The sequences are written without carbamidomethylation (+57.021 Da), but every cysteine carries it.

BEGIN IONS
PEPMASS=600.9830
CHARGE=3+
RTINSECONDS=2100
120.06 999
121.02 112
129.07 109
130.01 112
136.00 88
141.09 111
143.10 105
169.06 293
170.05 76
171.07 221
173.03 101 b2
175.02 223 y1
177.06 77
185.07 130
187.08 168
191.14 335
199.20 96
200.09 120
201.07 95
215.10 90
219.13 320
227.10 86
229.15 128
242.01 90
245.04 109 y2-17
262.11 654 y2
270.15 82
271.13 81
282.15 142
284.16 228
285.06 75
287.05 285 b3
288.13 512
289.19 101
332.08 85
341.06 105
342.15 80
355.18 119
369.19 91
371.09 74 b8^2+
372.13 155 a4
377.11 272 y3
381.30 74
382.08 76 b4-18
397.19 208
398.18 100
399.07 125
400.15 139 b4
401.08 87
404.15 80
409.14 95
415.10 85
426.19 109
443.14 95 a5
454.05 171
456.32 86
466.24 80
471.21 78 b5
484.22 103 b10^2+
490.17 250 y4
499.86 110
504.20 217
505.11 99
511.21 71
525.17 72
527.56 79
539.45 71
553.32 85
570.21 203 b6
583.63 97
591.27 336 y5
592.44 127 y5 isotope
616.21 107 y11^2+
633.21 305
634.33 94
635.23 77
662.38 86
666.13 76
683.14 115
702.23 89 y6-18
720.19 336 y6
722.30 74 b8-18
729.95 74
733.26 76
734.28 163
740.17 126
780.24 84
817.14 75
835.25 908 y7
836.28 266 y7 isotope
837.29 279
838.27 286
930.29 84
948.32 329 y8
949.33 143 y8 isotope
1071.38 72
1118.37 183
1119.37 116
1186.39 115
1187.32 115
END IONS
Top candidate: GDNIAVIGLIDETIDSR (0.99)
Monoisotopic mass: 1799.9265 Da
Mass error: +0.4 ppm
Matched intensity: 35%
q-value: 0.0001
Protein match: U6 snRNA-associated Sm-like protein LSm8 (l(3)neo7, Q9W087)
Protein positions: 63-79
Order not fixed by the main ion series: G1-D2, I7-G8

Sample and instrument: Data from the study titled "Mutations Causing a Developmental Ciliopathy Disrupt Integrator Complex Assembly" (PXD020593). Organisms in this study: Drosophila melanogaster and Homo sapiens. The sample: strain: S2. The peptides result from digestion with trypsin. For these measurements the instrument was Orbitrap Fusion. Low-resolution MS/MS; allow 0.5 m/z on fragment masses.